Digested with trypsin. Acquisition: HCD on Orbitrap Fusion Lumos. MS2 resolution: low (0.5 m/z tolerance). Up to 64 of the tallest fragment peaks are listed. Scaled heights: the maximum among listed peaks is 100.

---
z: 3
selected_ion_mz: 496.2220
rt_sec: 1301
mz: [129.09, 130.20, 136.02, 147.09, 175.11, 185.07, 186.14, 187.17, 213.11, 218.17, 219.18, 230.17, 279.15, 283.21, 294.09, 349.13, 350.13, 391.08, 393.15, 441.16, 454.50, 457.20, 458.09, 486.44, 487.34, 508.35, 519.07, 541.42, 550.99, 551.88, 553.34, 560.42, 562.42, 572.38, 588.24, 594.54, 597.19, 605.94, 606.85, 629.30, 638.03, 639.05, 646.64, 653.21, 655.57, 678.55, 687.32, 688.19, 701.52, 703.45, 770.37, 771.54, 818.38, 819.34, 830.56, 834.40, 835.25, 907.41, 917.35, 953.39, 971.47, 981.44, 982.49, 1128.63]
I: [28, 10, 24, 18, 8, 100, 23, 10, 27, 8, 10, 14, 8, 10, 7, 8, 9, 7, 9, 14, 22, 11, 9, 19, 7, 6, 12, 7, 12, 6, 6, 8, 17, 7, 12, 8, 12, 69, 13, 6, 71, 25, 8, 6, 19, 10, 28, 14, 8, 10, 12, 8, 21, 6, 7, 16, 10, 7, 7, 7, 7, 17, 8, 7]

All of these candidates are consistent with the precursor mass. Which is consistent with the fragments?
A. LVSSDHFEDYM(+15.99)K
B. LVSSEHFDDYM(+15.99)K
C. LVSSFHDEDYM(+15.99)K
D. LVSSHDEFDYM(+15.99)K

LVSSEHFDDYM(+15.99)K, option B.

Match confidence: high
Assignments:
ion	m/z
y1-H2O	129.09
imm. Y	136.02
y1	147.09
a2	185.07
b2	213.11
y2	294.09
y3	457.20
y7++	486.44
y8++	550.99
y4	572.38
b10-H2O++	588.24
y9++	594.54
b10++	597.19
y10++	638.03
b6	653.21
y5 or y11++	687.32
y6	834.40
y6 13C	835.25
y7-H2O	953.39
y7	971.47